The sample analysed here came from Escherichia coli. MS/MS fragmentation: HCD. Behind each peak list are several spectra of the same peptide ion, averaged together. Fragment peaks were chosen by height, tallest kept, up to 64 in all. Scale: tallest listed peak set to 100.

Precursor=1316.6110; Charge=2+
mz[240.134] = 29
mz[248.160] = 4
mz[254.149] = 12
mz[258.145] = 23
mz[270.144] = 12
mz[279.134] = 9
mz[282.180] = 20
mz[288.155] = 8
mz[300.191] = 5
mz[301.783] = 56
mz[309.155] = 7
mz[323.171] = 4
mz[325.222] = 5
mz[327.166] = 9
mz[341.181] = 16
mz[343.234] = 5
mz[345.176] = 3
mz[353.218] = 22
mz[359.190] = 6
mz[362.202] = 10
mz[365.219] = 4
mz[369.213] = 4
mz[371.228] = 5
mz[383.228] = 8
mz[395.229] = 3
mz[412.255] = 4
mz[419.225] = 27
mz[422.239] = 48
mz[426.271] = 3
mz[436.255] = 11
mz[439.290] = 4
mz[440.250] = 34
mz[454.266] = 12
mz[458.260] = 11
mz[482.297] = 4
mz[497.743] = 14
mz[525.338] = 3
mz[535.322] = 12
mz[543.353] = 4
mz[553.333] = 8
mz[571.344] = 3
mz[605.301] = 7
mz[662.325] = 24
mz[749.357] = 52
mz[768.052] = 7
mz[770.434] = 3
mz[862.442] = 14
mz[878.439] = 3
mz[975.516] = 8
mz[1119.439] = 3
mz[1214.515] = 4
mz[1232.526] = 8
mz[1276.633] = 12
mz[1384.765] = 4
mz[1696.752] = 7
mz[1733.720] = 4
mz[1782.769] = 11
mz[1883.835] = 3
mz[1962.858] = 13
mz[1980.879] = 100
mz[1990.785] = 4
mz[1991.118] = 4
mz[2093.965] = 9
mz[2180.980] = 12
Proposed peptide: VASISLPTSCASAGT(+79.97)QCLISGWGNTK
Probability: 0.70
Alternatives: VASISLPTSCAS(+79.97)AGTQCLISGWGNTK 0.10; VASISLPT(+79.97)SCASAGTQCLISGWGNTK 0.10; VASISLPTS(+79.97)CASAGTQCLISGWGNTK 0.05
Annotation for the leading candidate: 240.134 b3-H2O, 248.160 y2, 258.145 b3, 270.144 int SIS-H2O, 288.155 int SIS, 343.234 a4, 345.176 y3-NH3, 353.218 b4-H2O, 359.190 int ASIS, 362.202 y3, 371.228 b4, 419.225 y4, 440.250 b5-H2O, 458.260 b5, 543.353 a6, 553.333 b6-H2O, 571.344 b6, 605.301 y5, 662.325 y6, 749.357 y7, 862.442 y8, 975.516 y9